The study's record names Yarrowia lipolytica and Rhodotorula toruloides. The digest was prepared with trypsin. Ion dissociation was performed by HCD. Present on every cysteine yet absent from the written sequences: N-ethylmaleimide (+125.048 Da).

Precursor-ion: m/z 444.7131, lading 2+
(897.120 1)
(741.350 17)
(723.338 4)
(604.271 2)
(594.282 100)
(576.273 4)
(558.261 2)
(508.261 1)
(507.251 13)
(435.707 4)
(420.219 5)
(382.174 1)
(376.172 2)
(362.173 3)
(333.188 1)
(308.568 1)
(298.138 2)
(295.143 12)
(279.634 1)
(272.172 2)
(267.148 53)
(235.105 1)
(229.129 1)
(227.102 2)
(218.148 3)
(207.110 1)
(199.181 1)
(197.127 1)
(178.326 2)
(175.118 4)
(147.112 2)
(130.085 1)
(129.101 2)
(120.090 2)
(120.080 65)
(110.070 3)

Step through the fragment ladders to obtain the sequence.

A precursor at m/z 444.7131 with charge 2+ means a neutral mass of 887.412 Da.

y series read C-terminus first; origin at water plus a proton (19.018):
y1 175.118: +156.100 = R
y3 333.188: +158.070 = a mass that would fit A + S, or G + T
y4 420.219: +87.031 = S
y5 507.251: +87.032 = S
y6 594.282: +87.031 = S
y7 741.350: +147.068 = F
From the last y ion to the intact peptide (MH+): 147.07 = F

The b series is read from the N-terminus and starts from a proton (1.007):
b2 295.143: +294.136 = a gap consistent with F + F
b3 382.174: +87.031 = S

Result: FFSSS[158.070]R, incomplete where a mass is shown.

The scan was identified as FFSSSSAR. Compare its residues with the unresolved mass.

158.070 Da is SA, whose residues add up to 158.069.
The peptide's calculated mass is 887.414 Da.

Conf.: 99%
Peak identities: 175.12 is y1; 333.19 is y3; 420.22 is y4; 507.25 is y5; 594.28 is y6; 741.35 is y7; 295.14 is b2; 382.17 is b3; 229.13 is y2-NH3; 576.27 is y6-H2O; 723.34 is y7-H2O; 362.17 is y7-H2O 2+; 267.15 is a2; 435.71 is p-H2O 2+; 207.11 is int FS-CO; 235.11 is int FS; 120.08 is imm(F)